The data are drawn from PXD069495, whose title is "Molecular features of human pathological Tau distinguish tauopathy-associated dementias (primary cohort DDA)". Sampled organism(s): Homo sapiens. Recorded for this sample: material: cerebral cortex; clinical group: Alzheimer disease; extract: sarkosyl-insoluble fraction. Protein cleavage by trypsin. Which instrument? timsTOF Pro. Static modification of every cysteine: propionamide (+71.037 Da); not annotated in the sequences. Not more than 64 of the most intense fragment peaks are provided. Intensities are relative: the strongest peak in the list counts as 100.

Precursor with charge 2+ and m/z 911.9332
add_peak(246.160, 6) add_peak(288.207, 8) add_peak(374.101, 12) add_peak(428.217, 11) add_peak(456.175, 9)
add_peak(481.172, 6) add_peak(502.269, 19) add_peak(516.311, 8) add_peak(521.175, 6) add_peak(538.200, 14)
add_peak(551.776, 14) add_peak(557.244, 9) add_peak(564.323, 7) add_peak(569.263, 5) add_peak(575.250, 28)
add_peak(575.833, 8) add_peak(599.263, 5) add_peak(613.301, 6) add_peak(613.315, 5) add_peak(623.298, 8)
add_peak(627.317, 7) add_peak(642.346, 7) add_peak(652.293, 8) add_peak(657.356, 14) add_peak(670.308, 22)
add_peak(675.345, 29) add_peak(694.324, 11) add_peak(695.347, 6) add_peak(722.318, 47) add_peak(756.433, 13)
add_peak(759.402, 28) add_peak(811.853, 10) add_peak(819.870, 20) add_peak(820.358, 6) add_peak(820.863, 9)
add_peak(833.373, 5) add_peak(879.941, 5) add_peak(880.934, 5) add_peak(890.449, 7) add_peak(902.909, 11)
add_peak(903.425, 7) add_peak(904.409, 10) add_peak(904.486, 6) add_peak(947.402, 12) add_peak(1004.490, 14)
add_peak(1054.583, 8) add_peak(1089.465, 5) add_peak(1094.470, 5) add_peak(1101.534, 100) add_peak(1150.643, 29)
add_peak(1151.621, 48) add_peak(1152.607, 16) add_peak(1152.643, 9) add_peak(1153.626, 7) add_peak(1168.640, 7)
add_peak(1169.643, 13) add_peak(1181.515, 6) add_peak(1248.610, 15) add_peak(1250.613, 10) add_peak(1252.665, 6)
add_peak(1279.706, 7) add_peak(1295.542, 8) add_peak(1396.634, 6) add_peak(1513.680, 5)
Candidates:
* AIQDM(+15.99)FPNMDQEVIR (prob. 0.99)
Modifications: oxidation on M5
Mass error: +7.1 ppm
Bond coverage: 9 of 14
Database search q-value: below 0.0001
From protein: Toll-interacting protein (TOLLIP, Q9H0E2)
Protein's organism: Homo sapiens
What each peak is:
y2: 288.207
b4: 428.217
y4: 516.311
int. QDM(+15.99)F: 538.200
b5-H2O: 557.244
b5: 575.250
a6: 694.324
b6: 722.318
y6: 759.402
y13^2: 819.870
y7: 890.449
p-NH3^2: 903.425
y8: 1004.490
y9: 1101.534
y10: 1248.610